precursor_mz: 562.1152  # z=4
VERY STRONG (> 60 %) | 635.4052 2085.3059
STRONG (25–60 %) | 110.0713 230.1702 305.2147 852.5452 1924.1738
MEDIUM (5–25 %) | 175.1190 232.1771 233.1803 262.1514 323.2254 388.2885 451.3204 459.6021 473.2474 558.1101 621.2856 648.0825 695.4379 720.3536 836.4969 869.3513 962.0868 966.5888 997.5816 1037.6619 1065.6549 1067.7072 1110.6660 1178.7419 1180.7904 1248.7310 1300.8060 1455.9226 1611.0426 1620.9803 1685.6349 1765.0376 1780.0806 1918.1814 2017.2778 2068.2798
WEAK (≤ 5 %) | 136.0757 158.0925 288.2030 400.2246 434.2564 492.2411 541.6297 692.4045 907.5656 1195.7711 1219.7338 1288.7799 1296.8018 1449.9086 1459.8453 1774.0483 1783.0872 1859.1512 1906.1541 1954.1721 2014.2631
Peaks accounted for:
- y1 +K[TMTpro], 451.32
- y3 +PS, 635.41
- y4 +K[TMTpro], 1067.71
- y5 +L, 1180.79
- b2 +[TMTpro]-K[TMTpro]D, 852.55
- b3 +N, 966.59
- b4 +V, 1065.65
- b5 +L, 1178.74
- b6 +K[TMTpro], 1611.04
- a4, 1037.66
- tag ion, 305.21
Best hit: [TMTpro]-K[TMTpro]DNVLK[TMTpro]PSK[TMTpro] 99%
Modifications: a TMTpro tag on the N-terminus, a TMTpro tag on K1, a TMTpro tag on K6 and a TMTpro tag on K9
Error: +0.2 ppm
Intensity explained: 34%
From protein: E3 ubiquitin-protein ligase RBBP6 (Rbbp6, P97868)
Protein positions: 1032-1040
Neutral mass: 2244.432 Da

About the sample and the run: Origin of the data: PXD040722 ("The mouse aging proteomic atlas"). This sample is of Mus musculus origin. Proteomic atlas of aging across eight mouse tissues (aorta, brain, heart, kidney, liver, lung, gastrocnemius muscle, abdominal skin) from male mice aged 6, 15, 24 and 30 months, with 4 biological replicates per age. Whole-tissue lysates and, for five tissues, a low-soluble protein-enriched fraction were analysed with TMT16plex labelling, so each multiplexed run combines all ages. The enzyme used for digestion was trypsin. Data were collected on Orbitrap Fusion Lumos.